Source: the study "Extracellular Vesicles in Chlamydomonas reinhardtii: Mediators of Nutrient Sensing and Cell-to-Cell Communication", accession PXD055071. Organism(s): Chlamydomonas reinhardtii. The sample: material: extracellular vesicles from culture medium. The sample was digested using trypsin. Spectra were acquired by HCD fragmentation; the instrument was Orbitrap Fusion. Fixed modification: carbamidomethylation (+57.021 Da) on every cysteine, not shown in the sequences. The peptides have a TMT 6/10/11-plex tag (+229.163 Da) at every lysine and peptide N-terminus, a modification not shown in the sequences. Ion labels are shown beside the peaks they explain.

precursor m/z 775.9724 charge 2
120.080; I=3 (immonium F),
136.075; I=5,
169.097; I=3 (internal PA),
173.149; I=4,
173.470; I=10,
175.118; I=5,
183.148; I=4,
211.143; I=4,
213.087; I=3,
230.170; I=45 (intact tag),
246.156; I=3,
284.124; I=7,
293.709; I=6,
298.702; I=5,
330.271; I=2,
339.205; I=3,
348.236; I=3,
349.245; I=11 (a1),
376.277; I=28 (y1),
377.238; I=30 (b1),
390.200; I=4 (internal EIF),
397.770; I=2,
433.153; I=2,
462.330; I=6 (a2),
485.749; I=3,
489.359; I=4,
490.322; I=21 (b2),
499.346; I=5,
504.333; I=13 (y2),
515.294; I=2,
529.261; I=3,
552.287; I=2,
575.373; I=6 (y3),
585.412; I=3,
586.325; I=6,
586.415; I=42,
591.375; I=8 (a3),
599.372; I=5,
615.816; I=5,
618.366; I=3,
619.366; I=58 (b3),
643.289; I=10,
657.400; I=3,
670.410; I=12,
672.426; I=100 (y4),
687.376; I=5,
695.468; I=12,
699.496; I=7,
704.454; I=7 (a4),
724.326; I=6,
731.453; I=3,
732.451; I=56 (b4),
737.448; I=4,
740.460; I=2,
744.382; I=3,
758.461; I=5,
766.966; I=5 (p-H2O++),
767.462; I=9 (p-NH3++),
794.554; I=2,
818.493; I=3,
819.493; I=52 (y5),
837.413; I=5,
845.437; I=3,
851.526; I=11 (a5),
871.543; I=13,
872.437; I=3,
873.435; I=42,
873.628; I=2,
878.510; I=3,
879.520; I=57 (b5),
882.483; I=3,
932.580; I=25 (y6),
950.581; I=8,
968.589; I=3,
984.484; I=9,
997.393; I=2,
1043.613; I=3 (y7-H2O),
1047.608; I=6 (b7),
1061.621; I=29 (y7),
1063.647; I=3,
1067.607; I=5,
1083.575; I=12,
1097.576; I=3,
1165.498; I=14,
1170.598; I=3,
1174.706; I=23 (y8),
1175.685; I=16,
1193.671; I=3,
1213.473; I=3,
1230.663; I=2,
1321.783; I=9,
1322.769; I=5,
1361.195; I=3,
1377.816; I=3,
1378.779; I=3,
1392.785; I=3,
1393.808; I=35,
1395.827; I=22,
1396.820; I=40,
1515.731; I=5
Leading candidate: FIEIFPAQK
ID confidence: 99%
Formula: C70[13C]8H121N13[15N]2O17 | Theoretical neutral mass: 1549.9274 Da | Mass error: +1.8 ppm | Explained intensity: 54% | Cleavages seen: 8 of 8 | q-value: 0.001 | Protein: RRM domain-containing protein (CHLRE_17g741850v5, A8JE98) | Location: 93-101 | Organism: Chlamydomonas reinhardtii | Observed mass: 1549.930 Da | Order taken from the database: none